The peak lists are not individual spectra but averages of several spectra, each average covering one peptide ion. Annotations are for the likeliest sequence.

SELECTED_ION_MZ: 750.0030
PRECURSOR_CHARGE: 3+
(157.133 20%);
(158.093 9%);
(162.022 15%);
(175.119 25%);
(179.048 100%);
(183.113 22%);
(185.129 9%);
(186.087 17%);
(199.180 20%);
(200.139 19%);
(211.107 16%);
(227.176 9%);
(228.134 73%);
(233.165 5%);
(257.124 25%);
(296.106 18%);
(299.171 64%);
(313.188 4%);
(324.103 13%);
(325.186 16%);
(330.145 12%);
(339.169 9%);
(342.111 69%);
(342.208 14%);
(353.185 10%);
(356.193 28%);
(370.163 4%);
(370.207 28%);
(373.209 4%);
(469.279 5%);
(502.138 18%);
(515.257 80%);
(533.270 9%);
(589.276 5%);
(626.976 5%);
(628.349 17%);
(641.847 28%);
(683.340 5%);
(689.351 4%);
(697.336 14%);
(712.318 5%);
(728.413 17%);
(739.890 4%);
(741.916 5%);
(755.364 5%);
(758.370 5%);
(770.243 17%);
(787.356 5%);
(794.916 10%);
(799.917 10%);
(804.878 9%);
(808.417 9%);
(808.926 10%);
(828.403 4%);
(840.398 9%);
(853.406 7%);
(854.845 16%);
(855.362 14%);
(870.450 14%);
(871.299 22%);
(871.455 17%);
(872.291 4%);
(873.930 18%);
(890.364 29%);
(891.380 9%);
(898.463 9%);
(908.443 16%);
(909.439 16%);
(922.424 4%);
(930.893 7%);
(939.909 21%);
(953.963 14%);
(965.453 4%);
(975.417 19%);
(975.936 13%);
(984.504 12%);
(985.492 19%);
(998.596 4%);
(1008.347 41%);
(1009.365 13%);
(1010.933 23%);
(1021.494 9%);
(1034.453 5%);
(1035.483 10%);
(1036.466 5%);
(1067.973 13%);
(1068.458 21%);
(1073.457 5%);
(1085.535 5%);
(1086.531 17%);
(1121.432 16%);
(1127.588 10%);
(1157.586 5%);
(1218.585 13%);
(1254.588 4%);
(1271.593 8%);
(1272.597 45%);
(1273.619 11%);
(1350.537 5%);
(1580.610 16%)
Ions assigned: 179.048 y1 +C(+57.02), 342.111 y2 +Y, 502.138 y3 +C(+57.02), 770.243 y5 +HM, 871.299 y6 +T, 1008.347 y7 +H, 1121.432 y8 +I, 1350.537 y10 +TQ, 1580.610 y12 +DD, 854.845 y13++ +K, 890.364 y14++ +A, 939.909 y15++ +V, 975.417 y16++ +A, 1010.933 y17++ +A, 1067.973 y18++ +N, 228.134 b2 +IN, 299.171 b3 +A, 370.207 b4 +A, 469.279 b5 +V, 898.463 b9, 1127.588 b11 +TQ, 689.351 b13++ +IH, 739.890 b14++ +T, 808.417 b15++ +H, 873.930 b16++ +M, 953.963 b17++ +C(+57.02), 1035.483 b18++ +Y, 324.103 y2-H2O, 930.893 y15-H2O++, 211.107 b2-NH3, 353.185 b4-NH3, 200.139 a2, 342.208 a4, 158.093 NA-CO internal, 186.087 NA internal, 257.124 NAA internal, 313.188 AAVA internal, 356.193 NAAV internal, 808.926 b15++ M+1, 872.291 y6 M+1, 1009.365 y7 M+1, 1068.458 y18++ M+1
Plausible peptides:
#1 INAAVAKDDTQIHTHMC(+57.02)YC(+57.02) (almost certain, 99%)
Intensity explained: 55%
Bond coverage: 16 of 18
Protein: 5-methyltetrahydropteroyltriglutamate--homocysteine methyltransferase (metE, P25665)
Protein positions: 627-645

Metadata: Taxon: Escherichia coli. Fragmentation type: HCD.